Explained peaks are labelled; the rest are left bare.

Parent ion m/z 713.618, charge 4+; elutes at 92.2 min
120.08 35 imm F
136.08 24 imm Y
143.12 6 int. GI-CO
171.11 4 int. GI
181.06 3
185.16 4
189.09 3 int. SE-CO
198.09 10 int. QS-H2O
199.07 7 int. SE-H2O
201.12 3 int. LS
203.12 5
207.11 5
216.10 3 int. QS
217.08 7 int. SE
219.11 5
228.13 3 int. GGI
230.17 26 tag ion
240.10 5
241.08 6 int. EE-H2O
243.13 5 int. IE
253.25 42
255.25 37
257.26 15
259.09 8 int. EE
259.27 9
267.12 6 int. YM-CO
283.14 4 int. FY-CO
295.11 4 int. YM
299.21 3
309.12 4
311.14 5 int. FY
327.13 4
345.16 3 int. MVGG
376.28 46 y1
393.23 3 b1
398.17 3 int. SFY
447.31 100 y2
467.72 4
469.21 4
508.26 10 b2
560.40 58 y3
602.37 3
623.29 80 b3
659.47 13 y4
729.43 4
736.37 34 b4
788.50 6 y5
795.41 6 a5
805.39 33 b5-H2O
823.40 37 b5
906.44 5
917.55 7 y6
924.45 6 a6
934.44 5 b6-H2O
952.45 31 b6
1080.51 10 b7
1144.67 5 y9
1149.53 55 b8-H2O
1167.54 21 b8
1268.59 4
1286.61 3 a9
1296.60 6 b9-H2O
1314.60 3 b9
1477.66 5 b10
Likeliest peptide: (tmt)-YDDLSEQSFYMVGGIEEVIAK(tmt)
Assignment confidence: 99%
Modifications: a TMT 6/10/11-plex tag on the N-terminus and a TMT 6/10/11-plex tag on K21
Molecular formula: C123[13C]8H201N25[15N]2O41S
Backbone bonds with an ion: 17 of 20
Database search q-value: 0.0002

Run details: Derived from Lathyrus oleraceus subsp. oleraceus. Conditions of this sample: material: seed protein isolate. Proteolysis: trypsin. Spectrometer: Q Exactive.